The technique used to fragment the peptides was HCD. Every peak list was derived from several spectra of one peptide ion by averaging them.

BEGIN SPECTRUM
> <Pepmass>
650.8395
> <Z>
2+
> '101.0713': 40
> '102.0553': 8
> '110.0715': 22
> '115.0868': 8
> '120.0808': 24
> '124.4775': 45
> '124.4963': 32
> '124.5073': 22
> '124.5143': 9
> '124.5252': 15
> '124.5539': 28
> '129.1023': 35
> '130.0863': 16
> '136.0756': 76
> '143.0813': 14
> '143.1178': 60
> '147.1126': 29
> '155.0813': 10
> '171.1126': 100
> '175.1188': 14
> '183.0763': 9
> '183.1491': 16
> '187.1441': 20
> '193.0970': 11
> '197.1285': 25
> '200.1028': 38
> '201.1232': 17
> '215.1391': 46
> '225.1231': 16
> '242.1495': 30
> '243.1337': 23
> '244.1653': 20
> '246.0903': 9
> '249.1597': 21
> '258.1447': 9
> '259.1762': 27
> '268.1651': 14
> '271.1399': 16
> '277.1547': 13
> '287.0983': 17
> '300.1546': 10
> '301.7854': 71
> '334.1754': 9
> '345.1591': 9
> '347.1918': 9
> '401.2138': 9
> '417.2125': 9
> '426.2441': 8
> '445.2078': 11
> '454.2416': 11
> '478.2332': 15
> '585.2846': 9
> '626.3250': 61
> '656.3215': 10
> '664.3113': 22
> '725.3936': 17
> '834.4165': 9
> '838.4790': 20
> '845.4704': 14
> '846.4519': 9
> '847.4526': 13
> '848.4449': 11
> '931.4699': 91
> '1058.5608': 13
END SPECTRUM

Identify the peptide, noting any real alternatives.
VAAQPGIWMAEK - 99%

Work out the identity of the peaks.
101.0713 -> imm. Q | 102.0553 -> imm. E | 129.1023 -> y1-H2O | 130.0863 -> y1-NH3 | 143.1178 -> a2 | 147.1126 -> y1 | 171.1126 -> b2 | 242.1495 -> b3 | 258.1447 -> y2-H2O | 268.1651 -> internal-PGI | 271.1399 -> internal-AAQ | 347.1918 -> y3 | 454.2416 -> internal-PGIW | 478.2332 -> y4 | 585.2846 -> internal-PGIWM | 656.3215 -> internal-PGIWMA | 664.3113 -> y5 | 834.4165 -> y7 | 931.4699 -> y8

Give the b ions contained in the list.
b2 and b3.

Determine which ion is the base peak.
The ion b2 gives the peak at m/z 171.1126; it corresponds to the first 2 residues (VA), charge 1+.